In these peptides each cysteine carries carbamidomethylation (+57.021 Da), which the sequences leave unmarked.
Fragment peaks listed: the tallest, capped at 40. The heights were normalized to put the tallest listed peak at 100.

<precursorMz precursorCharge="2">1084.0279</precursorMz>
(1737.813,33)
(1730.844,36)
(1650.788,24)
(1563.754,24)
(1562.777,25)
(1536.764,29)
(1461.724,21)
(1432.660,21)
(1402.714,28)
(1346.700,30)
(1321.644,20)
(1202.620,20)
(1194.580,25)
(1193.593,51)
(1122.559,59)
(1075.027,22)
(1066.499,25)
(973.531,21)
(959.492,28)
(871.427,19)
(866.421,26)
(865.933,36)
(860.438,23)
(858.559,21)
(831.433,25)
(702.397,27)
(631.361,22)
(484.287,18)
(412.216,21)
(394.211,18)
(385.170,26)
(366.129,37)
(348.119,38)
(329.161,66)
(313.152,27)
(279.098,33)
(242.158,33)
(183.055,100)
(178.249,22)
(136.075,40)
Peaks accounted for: 242.158 [y2 +SK[Label:13C(6)15N(2)]], 484.287 [y4 +EI], 631.361 [y5 +F], 702.397 [y6 +A], 831.433 [y7 +E], 959.492 [y8 +Q], 1122.559 [y9 +Y], 1193.593 [y10 +A], 1321.644 [y11 +Q], 1536.764 [y13 +SQ], 1650.788 [y14 +N], 1737.813 [y15 +S], 313.152 [b3-H2O], 412.216 [b4-H2O], 1075.027 [prec-H2O(2+)], 136.075 [imm Y]
Ranking: {"QTTVSNSQQAYQEAFEISK[Label:13C(6)15N(2)]": "99%"}
Modifications: a heavy SILAC label on K19
Elemental formula: C86[13C]6H143N23[15N]2O35
Precursor mass error: +4.2 ppm
Intensity explained: 39%
Bonds covered: 12 of 18
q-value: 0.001
Protein's organism: Homo sapiens
Neutral mass: 2166.041 Da
Order not shown by the fragments: Q1-V4, S7-Q8, E16-I17, S18-K19

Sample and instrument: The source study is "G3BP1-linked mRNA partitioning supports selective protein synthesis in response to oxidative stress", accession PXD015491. Source organism: Homo sapiens. The study asks how the stress granule nucleator G3BP1 partitions mRNAs and proteins under arsenite-induced oxidative stress in prostate cancer PC-3 cells. For proteomics, APEX proximity labelling compared heavy SILAC cells expressing APEX-G3BP1 with light SILAC cells expressing empty APEX vector, with or without arsenite. Biotinylated proteins were pulled down with streptavidin and the light and heavy samples were mixed per run. Proteolysis was carried out with trypsin. Note that the data were acquired on Orbitrap Fusion Lumos with HCD fragmentation.